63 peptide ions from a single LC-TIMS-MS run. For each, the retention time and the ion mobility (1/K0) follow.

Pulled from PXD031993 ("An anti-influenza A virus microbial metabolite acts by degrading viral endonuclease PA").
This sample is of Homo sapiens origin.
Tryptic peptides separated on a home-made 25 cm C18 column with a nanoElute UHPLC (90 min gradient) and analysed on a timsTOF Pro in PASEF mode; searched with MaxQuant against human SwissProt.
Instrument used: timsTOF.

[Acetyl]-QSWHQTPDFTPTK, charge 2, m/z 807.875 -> 1/K0 1.024, RT 30.1 min
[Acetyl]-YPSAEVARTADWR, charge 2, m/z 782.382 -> 1/K0 1.074, RT 41.2 min
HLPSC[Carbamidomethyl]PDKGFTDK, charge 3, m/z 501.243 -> 1/K0 0.840, RT 12.9 min
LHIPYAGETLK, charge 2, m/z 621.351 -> 1/K0 0.957, RT 38.9 min
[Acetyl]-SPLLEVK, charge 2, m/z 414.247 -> 1/K0 0.849, RT 42.9 min
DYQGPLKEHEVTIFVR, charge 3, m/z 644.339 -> 1/K0 0.906, RT 46.4 min
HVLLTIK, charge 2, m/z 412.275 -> 1/K0 0.835, RT 24.1 min
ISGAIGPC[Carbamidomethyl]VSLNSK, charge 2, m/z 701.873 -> 1/K0 0.990, RT 37.4 min
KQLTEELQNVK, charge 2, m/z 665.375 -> 1/K0 1.009, RT 20.6 min
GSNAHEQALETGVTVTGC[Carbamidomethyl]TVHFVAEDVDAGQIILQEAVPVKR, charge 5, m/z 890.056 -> 1/K0 1.108, RT 81.3 min
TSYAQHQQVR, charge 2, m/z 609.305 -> 1/K0 0.935, RT 6.9 min
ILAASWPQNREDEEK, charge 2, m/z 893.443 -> 1/K0 1.127, RT 28.8 min
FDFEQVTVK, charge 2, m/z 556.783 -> 1/K0 0.877, RT 47.2 min
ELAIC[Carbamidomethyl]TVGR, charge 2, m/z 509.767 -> 1/K0 0.835, RT 31.8 min
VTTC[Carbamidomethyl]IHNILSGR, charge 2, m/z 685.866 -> 1/K0 1.006, RT 32.8 min
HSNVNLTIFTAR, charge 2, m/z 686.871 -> 1/K0 0.997, RT 42.1 min
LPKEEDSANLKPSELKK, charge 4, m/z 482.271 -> 1/K0 0.777, RT 14.4 min
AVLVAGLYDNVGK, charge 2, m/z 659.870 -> 1/K0 0.982, RT 51.0 min
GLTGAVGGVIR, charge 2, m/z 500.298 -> 1/K0 0.840, RT 35.9 min
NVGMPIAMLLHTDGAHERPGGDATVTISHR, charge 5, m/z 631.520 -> 1/K0 0.923, RT 53.6 min
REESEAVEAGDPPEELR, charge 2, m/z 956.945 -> 1/K0 1.119, RT 22.3 min
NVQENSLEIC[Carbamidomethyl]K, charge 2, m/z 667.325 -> 1/K0 0.951, RT 23.3 min
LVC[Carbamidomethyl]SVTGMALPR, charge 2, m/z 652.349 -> 1/K0 0.971, RT 46.1 min
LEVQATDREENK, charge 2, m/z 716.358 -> 1/K0 0.994, RT 8.7 min
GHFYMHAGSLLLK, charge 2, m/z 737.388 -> 1/K0 1.048, RT 38.4 min
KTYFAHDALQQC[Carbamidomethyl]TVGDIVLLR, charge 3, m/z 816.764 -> 1/K0 0.979, RT 57.9 min
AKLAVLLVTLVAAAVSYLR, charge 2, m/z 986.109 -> 1/K0 1.277, RT 89.6 min
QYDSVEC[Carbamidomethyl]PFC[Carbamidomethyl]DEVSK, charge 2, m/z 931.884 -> 1/K0 1.104, RT 39.5 min
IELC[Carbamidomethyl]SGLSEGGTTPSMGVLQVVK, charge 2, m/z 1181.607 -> 1/K0 1.284, RT 70.5 min
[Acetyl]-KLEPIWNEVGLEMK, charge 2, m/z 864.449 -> 1/K0 1.118, RT 81.5 min
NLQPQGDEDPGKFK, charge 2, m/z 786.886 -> 1/K0 1.040, RT 17.2 min
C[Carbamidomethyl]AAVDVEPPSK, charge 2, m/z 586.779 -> 1/K0 0.892, RT 18.8 min
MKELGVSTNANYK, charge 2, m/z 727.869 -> 1/K0 1.024, RT 18.0 min
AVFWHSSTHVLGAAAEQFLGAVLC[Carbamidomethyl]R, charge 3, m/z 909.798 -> 1/K0 1.044, RT 82.9 min
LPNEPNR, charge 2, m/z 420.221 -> 1/K0 0.772, RT 9.9 min
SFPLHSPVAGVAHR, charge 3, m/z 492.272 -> 1/K0 0.808, RT 28.4 min
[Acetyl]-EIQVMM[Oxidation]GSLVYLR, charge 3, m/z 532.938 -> 1/K0 0.802, RT 73.2 min
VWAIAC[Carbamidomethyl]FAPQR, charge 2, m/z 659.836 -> 1/K0 0.950, RT 61.6 min
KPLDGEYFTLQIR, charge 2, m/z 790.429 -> 1/K0 1.059, RT 54.1 min
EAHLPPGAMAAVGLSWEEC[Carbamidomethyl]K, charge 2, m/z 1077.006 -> 1/K0 1.239, RT 59.3 min
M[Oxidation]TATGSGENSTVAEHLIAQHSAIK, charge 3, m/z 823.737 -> 1/K0 1.036, RT 33.2 min
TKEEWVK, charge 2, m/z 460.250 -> 1/K0 0.814, RT 9.1 min
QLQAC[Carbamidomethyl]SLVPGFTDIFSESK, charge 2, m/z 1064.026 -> 1/K0 1.240, RT 81.5 min
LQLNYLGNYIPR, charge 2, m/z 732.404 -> 1/K0 1.043, RT 67.9 min
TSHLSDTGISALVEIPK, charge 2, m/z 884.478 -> 1/K0 1.123, RT 56.3 min
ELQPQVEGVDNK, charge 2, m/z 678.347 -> 1/K0 0.977, RT 21.5 min
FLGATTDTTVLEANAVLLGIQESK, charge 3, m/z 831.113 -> 1/K0 1.089, RT 83.9 min
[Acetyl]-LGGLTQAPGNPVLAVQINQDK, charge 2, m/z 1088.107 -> 1/K0 1.275, RT 69.5 min
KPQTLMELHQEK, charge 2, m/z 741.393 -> 1/K0 1.022, RT 13.9 min
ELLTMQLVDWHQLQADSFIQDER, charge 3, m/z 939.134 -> 1/K0 1.018, RT 81.7 min
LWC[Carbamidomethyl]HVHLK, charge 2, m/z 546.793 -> 1/K0 0.907, RT 18.2 min
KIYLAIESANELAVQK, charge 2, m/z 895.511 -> 1/K0 1.115, RT 49.9 min
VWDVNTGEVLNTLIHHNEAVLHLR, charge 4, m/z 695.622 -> 1/K0 0.953, RT 78.7 min
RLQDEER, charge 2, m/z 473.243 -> 1/K0 0.831, RT 6.5 min
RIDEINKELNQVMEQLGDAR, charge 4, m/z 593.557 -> 1/K0 0.848, RT 71.1 min
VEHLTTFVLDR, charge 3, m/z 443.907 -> 1/K0 0.758, RT 42.2 min
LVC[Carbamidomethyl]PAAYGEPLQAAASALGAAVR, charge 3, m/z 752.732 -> 1/K0 1.022, RT 82.5 min
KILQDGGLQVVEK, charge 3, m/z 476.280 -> 1/K0 0.805, RT 30.1 min
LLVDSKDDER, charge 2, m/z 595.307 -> 1/K0 0.948, RT 12.3 min
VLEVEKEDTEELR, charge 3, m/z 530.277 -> 1/K0 0.847, RT 25.3 min
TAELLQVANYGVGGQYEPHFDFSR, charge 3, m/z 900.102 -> 1/K0 1.012, RT 71.1 min
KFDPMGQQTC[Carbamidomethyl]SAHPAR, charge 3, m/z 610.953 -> 1/K0 0.859, RT 12.7 min
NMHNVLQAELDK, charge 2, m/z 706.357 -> 1/K0 1.002, RT 32.1 min